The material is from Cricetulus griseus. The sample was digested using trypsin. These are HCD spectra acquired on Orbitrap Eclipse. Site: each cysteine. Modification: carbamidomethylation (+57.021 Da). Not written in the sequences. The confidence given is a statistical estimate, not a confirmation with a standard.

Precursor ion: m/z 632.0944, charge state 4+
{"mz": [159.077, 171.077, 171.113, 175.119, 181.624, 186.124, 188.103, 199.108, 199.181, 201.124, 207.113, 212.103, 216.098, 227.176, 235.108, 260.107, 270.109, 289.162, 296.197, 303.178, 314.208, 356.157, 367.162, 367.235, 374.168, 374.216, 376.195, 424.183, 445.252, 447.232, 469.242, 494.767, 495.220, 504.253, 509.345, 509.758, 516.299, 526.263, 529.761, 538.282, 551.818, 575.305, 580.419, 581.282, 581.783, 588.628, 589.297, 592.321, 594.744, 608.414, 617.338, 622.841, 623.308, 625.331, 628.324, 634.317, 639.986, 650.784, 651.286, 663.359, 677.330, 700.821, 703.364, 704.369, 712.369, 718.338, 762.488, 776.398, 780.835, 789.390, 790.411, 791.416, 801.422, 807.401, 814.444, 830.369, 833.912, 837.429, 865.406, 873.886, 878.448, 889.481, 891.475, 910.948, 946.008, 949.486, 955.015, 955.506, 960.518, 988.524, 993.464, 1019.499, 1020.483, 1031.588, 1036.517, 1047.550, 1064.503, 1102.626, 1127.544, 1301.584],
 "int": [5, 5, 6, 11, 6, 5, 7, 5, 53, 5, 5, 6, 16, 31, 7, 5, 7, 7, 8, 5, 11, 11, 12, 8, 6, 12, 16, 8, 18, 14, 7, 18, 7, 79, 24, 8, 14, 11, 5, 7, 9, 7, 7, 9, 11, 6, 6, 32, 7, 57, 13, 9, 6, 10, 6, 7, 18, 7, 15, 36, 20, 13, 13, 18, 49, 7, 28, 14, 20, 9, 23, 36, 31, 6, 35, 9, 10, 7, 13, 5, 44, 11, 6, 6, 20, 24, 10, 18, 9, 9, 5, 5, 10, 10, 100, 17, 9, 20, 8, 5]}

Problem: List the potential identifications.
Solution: KGPLIVPGPDGAPAKGDGPPSLGASGGR
P(correct): 0.99
Competing matches: none

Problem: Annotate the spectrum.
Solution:
mz,ion
175.119,y1
186.124,b2
216.098,internal GAS
270.109,internal GPD
289.162,y3
296.197,b6-NH3^2
367.162,internal PGPD
367.235,internal IVPG
376.195,y4
424.183,internal PGPDG
447.232,y5
469.242,y11-H2O^2
495.220,internal PGPDGA
504.253,y6
509.345,b5
516.299,b11^2
526.263,internal PAKGDG
551.818,b12^2
580.419,a6
588.628,y20^3
608.414,b6
617.338,y7
628.324,y14^2
639.986,y22^3
703.364,y16-H2O^2
704.369,y8
712.369,y16^2
762.488,b8
776.398,y18^2
801.422,y9
814.444,b18^2
833.912,y19^2
910.948,y21^2
946.008,b21-H2O^2
955.015,b21^2
1031.588,b11
1102.626,b12
1127.544,y13

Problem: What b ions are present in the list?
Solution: b2, b5, b6, b8, b11, b12, b18 and b21.

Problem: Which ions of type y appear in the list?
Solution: y1, y3, y4, y5, y6, y7, y8, y9, y13, y14, y16, y18, y19, y20, y21 and y22.

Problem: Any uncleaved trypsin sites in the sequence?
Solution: Missed after K1 and K15; count 2.

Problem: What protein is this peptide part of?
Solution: Transporter (H671_xg20655, A0A061HUS4), residues 19 to 46 (shared; other genes: 2).